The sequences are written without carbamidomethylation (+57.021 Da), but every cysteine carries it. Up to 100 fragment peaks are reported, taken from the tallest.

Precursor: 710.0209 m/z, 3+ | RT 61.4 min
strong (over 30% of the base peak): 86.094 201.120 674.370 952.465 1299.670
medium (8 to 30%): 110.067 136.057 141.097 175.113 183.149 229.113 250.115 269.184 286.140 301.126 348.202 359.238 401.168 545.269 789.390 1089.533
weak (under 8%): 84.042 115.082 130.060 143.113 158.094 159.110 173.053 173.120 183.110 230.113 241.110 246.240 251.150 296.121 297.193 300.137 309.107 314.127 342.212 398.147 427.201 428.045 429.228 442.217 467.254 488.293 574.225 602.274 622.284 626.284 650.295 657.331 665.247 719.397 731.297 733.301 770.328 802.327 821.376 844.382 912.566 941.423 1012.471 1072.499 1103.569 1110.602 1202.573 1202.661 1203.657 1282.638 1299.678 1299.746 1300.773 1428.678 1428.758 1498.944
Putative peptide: DLDGIVSEPLHYDWEALR - confident, 99%
Chemical formula: C96H142N24O31 | Share of listed intensity explained: 64% | Backbone bonds with an ion: 12 of 17 | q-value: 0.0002 | Neutral mass: 2127.041 Da | Order not fixed by the main ion series: D1-L2, D3-G4, I5-S7, A16-L17
Interpreted peaks:
201.120: a2
674.370: y5
952.465: y7
86.094: imm. L/I
1299.670: y10
229.113: b2
1089.533: y8
789.390: y6
401.168: b4
286.140: LDG internal
545.269: y8(2+)
359.238: y3
175.113: y1
301.126: HY internal
348.202: PLH internal
1202.573: y9
488.293: y4
84.042: imm. E-H2O
342.212: y3-NH3
251.150: LH internal
158.094: y1-NH3
173.053: DG internal
657.331: y5-NH3
230.113: b2 M+1
941.423: y16-H2O(2+)
1072.499: y8-NH3
1282.638: y10-NH3
1428.678: y11

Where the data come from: Peptides were produced with trypsin as the protease.